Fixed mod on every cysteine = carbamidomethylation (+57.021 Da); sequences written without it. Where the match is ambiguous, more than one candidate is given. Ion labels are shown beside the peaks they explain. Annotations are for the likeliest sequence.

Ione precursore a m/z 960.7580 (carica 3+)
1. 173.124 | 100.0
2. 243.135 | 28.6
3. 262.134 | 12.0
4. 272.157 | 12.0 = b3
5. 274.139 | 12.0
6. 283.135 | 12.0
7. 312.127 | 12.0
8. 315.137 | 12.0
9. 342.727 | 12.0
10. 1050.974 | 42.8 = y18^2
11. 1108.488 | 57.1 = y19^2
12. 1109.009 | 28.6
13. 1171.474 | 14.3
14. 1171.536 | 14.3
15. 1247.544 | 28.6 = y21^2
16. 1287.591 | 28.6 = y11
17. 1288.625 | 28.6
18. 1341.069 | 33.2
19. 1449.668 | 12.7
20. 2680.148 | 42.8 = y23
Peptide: SLADDYDYVMYGTVYKFEENAGSDK
Probability correct: 0.90
PTMs: none; Chemical formula: C128H182N28O46S; Error: +1.3 ppm; Bonds covered: 6 of 24; Neutral mass: 2879.252 Da; Order not fixed by the main ion series: S1-L2, D5-Y6, Y8-V14, Y15-K25

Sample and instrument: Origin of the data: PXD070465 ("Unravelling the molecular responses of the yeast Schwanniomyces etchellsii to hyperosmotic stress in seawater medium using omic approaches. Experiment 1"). Sample conditions: organism: Schwanniomyces etchellsii; strain: CECT 11406; material: yeast cells. Digestion: trypsin. The instrument was TripleTOF 6600+.